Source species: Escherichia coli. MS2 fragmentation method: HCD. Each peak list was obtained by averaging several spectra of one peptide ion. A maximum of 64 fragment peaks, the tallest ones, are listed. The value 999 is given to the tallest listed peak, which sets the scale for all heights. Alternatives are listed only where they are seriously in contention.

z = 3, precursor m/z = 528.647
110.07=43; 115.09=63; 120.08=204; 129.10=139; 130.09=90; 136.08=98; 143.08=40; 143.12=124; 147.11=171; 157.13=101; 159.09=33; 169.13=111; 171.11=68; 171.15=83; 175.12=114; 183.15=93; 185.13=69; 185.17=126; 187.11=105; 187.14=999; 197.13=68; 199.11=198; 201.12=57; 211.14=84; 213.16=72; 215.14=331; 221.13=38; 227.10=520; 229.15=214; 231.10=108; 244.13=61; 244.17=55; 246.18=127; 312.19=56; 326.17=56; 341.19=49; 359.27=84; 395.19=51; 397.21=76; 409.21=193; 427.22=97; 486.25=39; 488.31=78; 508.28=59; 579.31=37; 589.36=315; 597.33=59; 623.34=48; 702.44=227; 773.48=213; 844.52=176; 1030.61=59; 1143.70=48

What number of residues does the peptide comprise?
The peptide is 15 residues long.

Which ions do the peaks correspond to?
115.09 is int AA-CO; 129.10 is y1-H2O; 130.09 is y1-NH3; 143.08 is int AA; 143.12 is int VA-CO; 147.11 is y1; 157.13 is int AL-CO; 171.11 is int VA; 183.15 is int LP-CO; 185.13 is int AL; 185.17 is int IV-CO; 187.11 is int SV; 187.14 is a2; 197.13 is b2-H2O; 199.11 is int PE-CO; 201.12 is int LS; 211.14 is int LP; 213.16 is int IV; 215.14 is b2; 227.10 is int PE; 229.15 is y2-NH3; 231.10 is int TE; 246.18 is y2; 312.19 is b3; 359.27 is y3; 427.22 is int PELS; 488.31 is y4; 589.36 is y5; 597.33 is int PELSVA; 623.34 is b6-H2O; 702.44 is y6; 773.48 is y7; 844.52 is y8; 1030.61 is y10; 1143.70 is y11

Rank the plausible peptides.
TLPELSVAALTEIVK - high

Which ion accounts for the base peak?
mz=187.14; ion=a2; description=the first 2 residues (TL), charge 1+, minus CO

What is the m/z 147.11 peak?
m/z 147.11 represents y1, namely the last residue (K), charge 1+.